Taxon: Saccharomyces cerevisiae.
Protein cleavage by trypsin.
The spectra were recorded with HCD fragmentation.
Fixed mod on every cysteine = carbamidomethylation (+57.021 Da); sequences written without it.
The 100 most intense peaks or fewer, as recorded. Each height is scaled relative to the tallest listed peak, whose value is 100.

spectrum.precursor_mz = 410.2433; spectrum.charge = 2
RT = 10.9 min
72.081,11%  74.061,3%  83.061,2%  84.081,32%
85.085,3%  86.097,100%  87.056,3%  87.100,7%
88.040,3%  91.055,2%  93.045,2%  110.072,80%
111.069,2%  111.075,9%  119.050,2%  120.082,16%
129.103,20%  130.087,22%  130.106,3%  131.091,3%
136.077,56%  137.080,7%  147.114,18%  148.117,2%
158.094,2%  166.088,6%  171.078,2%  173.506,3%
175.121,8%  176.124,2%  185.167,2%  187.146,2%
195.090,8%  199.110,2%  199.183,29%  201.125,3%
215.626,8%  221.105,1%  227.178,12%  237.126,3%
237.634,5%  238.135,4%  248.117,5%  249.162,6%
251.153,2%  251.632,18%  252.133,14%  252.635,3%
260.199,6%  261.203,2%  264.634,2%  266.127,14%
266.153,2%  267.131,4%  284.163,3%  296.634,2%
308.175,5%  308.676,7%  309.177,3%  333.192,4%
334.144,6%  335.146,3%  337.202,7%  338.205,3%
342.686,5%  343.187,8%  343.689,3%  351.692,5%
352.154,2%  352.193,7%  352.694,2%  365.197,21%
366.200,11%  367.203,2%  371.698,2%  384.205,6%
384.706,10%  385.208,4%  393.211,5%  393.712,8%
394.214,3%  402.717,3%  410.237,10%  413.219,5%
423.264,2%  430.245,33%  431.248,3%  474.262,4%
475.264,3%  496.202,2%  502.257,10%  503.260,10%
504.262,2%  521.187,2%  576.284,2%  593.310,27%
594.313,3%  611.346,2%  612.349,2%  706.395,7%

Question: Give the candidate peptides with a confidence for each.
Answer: ILYPTGR
Reliability: 99%
Other contenders: n/a

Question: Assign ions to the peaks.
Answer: 175.121 y(1) | 333.192 y(3) | 430.245 y(4) | 215.626 y(4)++ | 593.310 y(5) | 706.395 y(6) | 227.178 b(2) | 158.094 y(1)-NH3 | 413.219 y(4)-NH3 | 576.284 y(5)-NH3 | 199.183 a(2) | 74.061 imm(T) | 86.097 imm(L/I) | 136.077 imm(Y) | 87.100 imm(L/I) isotope | 137.080 imm(Y) isotope | 176.124 y(1) isotope | 431.248 y(4) isotope | 594.313 y(5) isotope

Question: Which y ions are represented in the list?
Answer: y1, y3, y4, y5 and y6.